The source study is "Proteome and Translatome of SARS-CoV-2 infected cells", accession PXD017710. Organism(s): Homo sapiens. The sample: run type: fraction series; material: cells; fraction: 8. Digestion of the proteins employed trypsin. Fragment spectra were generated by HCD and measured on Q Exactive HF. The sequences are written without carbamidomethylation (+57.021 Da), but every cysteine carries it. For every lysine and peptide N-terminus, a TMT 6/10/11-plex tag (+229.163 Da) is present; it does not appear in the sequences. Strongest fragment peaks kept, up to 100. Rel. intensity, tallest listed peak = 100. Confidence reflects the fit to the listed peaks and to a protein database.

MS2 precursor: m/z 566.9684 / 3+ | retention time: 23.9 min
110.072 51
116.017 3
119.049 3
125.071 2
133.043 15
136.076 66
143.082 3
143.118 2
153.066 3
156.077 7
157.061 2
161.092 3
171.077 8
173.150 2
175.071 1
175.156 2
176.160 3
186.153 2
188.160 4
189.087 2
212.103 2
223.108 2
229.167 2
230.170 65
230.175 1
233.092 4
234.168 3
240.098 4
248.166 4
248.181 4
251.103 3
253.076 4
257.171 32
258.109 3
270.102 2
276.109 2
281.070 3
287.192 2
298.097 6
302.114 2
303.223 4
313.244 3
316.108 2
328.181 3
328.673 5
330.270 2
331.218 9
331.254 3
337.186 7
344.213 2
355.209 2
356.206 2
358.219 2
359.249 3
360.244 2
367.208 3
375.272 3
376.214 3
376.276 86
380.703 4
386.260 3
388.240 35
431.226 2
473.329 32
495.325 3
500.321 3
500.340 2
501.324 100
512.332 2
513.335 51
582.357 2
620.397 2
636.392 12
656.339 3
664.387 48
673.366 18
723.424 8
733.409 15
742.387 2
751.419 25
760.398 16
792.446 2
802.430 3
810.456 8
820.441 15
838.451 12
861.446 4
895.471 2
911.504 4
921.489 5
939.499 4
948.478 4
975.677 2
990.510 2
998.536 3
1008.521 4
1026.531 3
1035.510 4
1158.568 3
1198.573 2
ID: TGIYSSTSCHK
Est. probability: 0.99
Not ruled out: -
Mods: only the fixed ones
Chemical formula: C67[13C]8H121N17[15N]2O23S
Theoretical neutral mass: 1697.8813 Da
Intensity explained: 87%
Bond coverage: 10 of 10
Protein match: Pro-cathepsin H (CTSH, P09668)
Location: 264-274
Fragment annotation: 110.07 -> H immonium, 133.04 -> C(cam) immonium, 136.08 -> Y immonium, 157.06 -> int SS-H2O, 161.09 -> int ST-CO, 171.08 -> int ST-H2O, 175.07 -> int SS, 189.09 -> int ST, 223.11 -> int YS-CO, 230.17 -> tag ion, 233.09 -> int YS-H2O, 251.10 -> int YS, 257.17 -> y2^2, 270.10 -> int CH-CO, 298.10 -> int CH, 303.22 -> a1, 328.67 -> y3-NH3^2, 331.22 -> b1, 337.19 -> y3^2, 359.25 -> y1-NH3, 360.24 -> a2, 376.28 -> y1, 380.70 -> y4^2, 388.24 -> b2, 431.23 -> y5^2, 473.33 -> a3, 495.33 -> y2-H2O, 501.32 -> b3, 513.34 -> y2, 636.39 -> a4, 656.34 -> y9^2, 664.39 -> b4, 673.37 -> y3, 723.42 -> a5, 733.41 -> b5-H2O, 742.39 -> y4-H2O, 751.42 -> b5, 760.40 -> y4, 810.46 -> a6, 820.44 -> b6-H2O, 838.45 -> b6, 861.45 -> y5, 911.50 -> a7, 921.49 -> b7-H2O, 939.50 -> b7, 948.48 -> y6, 998.54 -> a8, 1008.52 -> b8-H2O, 1026.53 -> b8, 1035.51 -> y7, 1198.57 -> y8